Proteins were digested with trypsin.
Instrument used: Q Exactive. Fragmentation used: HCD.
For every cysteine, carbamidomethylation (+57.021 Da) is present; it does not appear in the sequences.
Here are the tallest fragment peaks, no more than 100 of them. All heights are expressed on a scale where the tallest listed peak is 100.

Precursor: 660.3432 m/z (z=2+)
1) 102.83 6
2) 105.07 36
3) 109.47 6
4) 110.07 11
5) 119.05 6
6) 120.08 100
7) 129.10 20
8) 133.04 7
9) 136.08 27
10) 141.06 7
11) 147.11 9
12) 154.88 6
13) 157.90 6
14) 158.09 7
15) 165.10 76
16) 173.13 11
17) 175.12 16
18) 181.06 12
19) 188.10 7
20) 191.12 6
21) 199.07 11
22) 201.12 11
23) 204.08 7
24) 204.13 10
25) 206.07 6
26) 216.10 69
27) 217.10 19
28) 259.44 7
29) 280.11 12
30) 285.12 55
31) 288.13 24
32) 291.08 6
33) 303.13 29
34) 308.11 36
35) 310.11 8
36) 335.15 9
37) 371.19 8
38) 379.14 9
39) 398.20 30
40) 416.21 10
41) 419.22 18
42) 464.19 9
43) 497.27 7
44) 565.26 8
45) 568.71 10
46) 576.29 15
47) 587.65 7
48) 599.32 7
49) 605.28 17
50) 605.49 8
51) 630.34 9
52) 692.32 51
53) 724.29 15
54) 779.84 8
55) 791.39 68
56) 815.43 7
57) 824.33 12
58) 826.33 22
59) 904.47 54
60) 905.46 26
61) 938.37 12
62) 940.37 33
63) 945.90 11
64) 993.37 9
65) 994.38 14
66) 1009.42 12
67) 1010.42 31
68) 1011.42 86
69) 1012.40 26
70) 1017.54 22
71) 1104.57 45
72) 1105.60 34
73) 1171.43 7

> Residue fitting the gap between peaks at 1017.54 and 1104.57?
The two peaks differ by 87.03; this matches serine (S), residue mass 87.03.

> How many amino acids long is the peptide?
It contains 14 residues.

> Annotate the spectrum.
m/z 147.11: y1
m/z 204.13: y2
m/z 419.22: y5
m/z 605.28: y7
m/z 692.32: y8
m/z 791.39: y9
m/z 904.47: y10
m/z 1017.54: y11
m/z 1104.57: y12
m/z 216.10: b2
m/z 303.13: b3
m/z 416.21: b4
m/z 129.10: y1-H2O
m/z 199.07: b2-NH3
m/z 285.12: b3-H2O
m/z 398.20: b4-H2O
m/z 188.10: a2

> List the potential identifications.
1) SQSIIVSGESGAGK (prob. 99%)

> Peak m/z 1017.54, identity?
m/z 1017.54 is assigned as y11, that is, the last 11 residues (IIVSGESGAGK), charge 1+.

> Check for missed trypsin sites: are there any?
Zero.

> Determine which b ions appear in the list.
b2, b3 and b4.